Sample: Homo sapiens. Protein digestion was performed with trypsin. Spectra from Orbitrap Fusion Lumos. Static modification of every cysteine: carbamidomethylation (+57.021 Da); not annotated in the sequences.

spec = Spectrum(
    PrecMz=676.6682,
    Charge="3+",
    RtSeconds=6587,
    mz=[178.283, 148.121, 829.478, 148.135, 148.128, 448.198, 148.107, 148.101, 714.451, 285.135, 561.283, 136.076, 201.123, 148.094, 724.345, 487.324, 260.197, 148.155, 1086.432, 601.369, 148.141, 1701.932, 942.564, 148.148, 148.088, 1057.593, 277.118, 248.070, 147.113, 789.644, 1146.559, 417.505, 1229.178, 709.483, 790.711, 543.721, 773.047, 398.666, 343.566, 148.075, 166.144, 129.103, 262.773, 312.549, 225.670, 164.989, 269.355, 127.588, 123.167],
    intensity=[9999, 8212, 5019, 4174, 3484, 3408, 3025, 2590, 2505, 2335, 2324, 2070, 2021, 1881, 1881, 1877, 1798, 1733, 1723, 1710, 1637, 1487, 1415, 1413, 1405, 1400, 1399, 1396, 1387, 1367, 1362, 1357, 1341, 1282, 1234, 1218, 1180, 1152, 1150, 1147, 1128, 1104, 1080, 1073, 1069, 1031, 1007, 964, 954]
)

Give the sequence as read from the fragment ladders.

Neutral precursor mass: 2026.983 Da, from m/z 676.6682 at charge 3+.

Reading the y ions from the C-terminus, with water plus a proton (19.018) as the start:
y1 147.113: +128.095 = K
y2 260.197: +113.084 = L/I
y4 487.324: +227.127 = maybe A + R, or L/I + N, or Q + V; order not shown
y5 601.369: +114.045 = N
y6 714.451: +113.082 = L/I
y7 829.478: +115.027 = D
y8 942.564: +113.086 = L/I
y9 1057.593: +115.029 = D
Subtracting the last y ion from MH+: 970.40 = an open gap

b-ion ladder, read starting at the N-terminus, from a single proton (1.007):
b2 285.135: +284.128 = maybe F + H; order not shown
b3 448.198: +163.063 = Y
b4 561.283: +113.085 = L/I
b5 724.345: +163.062 = Y
b ion 1086.432: +362.087 = an open gap

Across the two ladders, b 724.345 to the complement of y 1057.593: 247.06 = maybe C(+57.02) + S; order not shown

So far the sequence reads [284.128]YLY[247.06]DLDLN[227.127]LK, with masses in place of the unread parts. L = Leu or Ile.

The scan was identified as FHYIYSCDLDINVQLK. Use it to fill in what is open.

FH weighs 284.127, for the gap of 284.128.
SC(+57.02) weighs 247.063, for the gap of 247.06.
VQ weighs 227.127, for the gap of 227.127.
The peptide's calculated mass is 2026.982 Da.

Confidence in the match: 99%
Fragment ions:
129.103,y1-H2O+
136.076,Imm-Y
147.113,y1+
260.197,y2+
285.135,b2+
448.198,b3+
487.324,y4+
543.721,b8++
561.283,b4+
601.369,y5+
714.451,y6+
724.345,b5+
829.478,y7+
942.564,y8+
1057.593,y9+
1086.432,b8+